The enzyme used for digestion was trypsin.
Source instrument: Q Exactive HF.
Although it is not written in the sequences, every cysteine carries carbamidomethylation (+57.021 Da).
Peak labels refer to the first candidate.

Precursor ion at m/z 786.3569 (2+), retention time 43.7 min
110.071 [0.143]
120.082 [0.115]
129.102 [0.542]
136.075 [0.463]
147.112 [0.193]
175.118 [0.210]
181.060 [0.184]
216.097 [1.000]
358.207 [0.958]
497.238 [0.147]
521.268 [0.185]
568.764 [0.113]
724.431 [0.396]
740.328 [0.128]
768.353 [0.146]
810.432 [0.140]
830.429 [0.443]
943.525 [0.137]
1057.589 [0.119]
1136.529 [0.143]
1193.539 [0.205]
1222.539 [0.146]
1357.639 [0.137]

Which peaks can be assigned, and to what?
y1-H2O+ 129.10, Y immonium 136.08, y1+ 147.11, b2+ 216.10, y3+ 358.21, y4+ 521.27, y9++ 568.76, y9+ 1136.53, y10+ 1193.54

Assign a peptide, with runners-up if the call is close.
SQYGPEEM[Oxidation]LYPNK
Chance of being right: 0.99

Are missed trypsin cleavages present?
No.

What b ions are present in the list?
b2.

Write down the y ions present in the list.
y1, y3, y4, y9 and y10.